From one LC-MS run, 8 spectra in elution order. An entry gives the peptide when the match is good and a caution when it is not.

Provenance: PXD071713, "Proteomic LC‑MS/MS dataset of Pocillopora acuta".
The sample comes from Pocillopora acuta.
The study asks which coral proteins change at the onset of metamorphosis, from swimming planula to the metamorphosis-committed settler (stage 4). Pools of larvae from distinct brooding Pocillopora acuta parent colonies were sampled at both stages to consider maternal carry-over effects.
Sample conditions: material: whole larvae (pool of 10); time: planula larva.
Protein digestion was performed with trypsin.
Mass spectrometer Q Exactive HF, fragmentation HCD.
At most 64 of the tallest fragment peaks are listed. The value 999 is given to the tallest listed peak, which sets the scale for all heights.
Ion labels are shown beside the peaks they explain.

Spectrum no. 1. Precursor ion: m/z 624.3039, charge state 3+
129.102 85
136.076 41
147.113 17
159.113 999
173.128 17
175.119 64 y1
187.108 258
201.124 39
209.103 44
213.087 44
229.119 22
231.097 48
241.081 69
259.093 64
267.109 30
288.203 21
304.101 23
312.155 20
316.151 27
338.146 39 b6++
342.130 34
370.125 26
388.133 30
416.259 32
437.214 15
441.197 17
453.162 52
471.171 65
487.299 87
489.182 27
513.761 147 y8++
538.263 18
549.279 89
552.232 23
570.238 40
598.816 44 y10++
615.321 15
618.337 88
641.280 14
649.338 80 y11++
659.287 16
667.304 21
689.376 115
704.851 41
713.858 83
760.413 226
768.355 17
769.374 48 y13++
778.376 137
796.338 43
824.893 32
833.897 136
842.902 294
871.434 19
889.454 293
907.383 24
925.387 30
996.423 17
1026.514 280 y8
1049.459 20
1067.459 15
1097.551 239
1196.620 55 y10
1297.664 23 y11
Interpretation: FVSCHTLGQVHSDWVR [0.30]; something else [0.70]

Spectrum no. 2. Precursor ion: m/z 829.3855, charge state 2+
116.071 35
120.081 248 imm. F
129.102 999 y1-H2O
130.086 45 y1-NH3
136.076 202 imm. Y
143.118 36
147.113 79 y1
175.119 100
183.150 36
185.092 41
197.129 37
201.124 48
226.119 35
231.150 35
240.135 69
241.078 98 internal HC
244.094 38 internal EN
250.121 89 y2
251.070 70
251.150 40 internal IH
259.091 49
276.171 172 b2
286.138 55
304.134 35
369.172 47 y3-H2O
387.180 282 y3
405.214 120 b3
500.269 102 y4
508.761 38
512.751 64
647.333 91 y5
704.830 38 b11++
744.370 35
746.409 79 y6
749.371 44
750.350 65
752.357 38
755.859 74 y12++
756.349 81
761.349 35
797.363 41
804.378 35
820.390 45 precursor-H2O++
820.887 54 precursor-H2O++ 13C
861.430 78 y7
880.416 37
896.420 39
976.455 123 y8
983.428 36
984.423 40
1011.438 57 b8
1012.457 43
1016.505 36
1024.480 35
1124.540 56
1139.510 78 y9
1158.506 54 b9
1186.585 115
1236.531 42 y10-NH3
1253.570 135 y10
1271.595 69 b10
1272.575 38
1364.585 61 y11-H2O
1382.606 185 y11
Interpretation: FKENYDDVFIHCK [0.90]
Protein match: CUB and zona pellucida-like domain-containing protein 1 (PMEA_00024742, A0AAU9XKK1)
Position in protein: 375-387

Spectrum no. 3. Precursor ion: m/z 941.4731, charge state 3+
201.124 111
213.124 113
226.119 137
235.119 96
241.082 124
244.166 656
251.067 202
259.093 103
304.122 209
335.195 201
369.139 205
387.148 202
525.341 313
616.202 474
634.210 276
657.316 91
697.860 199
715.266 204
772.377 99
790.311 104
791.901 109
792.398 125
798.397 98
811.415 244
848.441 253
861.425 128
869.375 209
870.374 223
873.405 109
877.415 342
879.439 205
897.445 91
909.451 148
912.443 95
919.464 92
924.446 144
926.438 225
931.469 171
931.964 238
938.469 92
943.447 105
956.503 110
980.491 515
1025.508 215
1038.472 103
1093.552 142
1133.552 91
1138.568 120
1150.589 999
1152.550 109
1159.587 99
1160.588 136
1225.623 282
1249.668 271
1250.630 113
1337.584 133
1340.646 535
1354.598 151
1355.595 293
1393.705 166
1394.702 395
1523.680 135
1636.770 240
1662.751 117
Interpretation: none found

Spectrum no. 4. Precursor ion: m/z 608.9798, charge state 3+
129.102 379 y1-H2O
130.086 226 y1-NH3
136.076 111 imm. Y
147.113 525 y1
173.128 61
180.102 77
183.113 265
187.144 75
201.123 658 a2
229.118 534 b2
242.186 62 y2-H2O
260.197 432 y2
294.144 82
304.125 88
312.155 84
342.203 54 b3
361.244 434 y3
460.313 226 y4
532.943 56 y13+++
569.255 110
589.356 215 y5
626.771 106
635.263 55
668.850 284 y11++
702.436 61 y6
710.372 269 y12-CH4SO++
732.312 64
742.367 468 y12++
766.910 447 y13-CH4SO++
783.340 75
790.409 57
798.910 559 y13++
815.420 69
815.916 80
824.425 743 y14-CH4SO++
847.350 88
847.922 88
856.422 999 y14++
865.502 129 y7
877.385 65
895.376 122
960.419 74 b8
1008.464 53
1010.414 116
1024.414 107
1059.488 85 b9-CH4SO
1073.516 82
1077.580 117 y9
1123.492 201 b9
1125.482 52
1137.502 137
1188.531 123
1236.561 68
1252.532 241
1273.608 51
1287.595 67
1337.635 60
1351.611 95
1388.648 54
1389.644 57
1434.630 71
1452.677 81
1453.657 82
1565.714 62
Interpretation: IDIM[+15.9949]CRPDYIEVTLK [0.90]
Protein match: CUB and zona pellucida-like domain-containing protein 1 (PMEA_00024742, A0AAU9XKK1)
Position in protein: 154-168

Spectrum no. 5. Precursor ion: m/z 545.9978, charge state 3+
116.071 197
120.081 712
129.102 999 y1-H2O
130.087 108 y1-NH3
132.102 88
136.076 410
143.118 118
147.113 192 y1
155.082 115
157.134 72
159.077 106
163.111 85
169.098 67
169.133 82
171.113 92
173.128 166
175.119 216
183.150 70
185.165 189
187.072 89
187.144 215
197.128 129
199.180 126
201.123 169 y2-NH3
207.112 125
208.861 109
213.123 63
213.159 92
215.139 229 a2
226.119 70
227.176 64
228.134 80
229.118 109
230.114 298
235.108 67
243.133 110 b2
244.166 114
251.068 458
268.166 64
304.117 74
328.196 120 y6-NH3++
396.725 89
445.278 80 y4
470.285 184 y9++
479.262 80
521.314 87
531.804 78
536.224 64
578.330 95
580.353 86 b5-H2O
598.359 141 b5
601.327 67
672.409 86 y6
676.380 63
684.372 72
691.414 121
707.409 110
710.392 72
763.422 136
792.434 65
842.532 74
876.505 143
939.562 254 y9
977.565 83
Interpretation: EIKNLVPGLNLVQAK [0.90]
Monoisotopic mass: 1634.9719 Da
Protein match: Large ribosomal subunit protein bL12m (pdam_00004240, A0A3M6UG73)
Position in protein: 156-170
Residues whose order the peaks leave open: E1-I2, K3-L5, P7-L9, N10-L11, V12-A14

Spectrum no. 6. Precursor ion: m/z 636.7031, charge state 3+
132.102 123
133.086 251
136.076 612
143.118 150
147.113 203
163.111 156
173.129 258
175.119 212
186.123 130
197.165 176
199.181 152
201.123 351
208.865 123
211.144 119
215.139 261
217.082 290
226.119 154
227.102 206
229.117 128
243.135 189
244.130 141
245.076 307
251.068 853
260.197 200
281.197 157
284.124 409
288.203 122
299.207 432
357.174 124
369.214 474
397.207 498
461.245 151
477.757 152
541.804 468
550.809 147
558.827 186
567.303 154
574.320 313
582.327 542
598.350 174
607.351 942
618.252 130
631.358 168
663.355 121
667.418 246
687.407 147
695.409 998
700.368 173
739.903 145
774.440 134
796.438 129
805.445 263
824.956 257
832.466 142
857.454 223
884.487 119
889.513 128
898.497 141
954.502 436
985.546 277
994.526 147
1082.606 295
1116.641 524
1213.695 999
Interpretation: unassigned

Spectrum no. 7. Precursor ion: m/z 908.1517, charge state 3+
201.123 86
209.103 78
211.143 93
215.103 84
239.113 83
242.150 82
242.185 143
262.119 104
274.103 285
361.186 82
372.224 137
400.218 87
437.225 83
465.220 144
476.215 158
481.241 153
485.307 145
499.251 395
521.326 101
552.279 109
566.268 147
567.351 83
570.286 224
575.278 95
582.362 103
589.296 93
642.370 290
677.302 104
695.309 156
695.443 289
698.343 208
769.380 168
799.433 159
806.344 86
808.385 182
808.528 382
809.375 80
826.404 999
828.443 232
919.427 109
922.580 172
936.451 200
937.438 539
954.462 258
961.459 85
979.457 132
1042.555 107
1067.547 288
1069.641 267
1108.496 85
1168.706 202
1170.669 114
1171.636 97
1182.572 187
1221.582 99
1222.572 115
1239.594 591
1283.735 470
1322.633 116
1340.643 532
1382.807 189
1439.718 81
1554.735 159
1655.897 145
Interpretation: unidentified

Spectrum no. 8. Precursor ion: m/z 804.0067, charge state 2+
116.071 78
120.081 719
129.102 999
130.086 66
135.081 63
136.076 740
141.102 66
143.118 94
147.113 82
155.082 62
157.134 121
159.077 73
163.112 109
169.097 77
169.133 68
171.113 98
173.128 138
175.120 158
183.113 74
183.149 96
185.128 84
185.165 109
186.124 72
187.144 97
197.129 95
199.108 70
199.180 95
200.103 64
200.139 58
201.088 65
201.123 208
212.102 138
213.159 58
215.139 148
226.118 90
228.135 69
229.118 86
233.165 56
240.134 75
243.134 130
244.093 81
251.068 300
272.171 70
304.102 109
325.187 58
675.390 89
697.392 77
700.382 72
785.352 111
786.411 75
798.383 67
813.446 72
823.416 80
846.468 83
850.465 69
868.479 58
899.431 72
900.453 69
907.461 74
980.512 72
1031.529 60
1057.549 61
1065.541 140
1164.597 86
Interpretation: no confident match